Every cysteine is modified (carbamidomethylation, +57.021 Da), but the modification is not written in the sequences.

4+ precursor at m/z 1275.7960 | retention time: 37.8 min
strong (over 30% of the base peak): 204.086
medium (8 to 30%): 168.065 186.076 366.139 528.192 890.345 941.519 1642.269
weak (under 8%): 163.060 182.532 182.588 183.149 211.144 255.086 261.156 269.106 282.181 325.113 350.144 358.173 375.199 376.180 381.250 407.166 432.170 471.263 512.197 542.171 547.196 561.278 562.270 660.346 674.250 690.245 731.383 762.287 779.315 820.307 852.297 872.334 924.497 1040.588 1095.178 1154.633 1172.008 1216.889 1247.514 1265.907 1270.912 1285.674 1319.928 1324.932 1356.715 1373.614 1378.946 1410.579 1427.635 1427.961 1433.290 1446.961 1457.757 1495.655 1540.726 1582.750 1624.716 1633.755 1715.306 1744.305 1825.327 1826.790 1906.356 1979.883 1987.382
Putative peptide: MHYDQSQPPYYNVTAMNVPIAVWNGGK with an N-glycan of about 2020 Da, composition not settled
Match probability: 90%
Peak identities:
261.16 y3
375.20 y4
561.28 y5
660.35 y6
731.38 y7
941.52 y9
471.26 y9++
1040.59 y10
1154.63 y11
1285.67 y12
1356.72 y13
1457.76 y14
269.11 b2
432.17 b3
547.20 b4
762.29 b6
890.35 b7
1247.51 b10
1410.58 b11
358.17 y4-NH3
924.50 y9-NH3
872.33 b7-H2O
168.07 oxonium HexNAc-2H2O
186.08 oxonium HexNAc-H2O
204.09 oxonium HexNAc
366.14 oxonium HexHexNAc
512.20 oxonium HexHexNAcFuc
528.19 oxonium Hex2HexNAc
1095.18 Y1+++
1216.89 Y3+++
1270.91 Y4+++
1324.93 Y5+++
1540.73 Y0++
1642.27 Y1++
183.15 internal PI-CO
211.14 internal PI
282.18 internal PIA
381.25 internal VPIA

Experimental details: Protein cleavage by trypsin. The fragmentation method was HCD.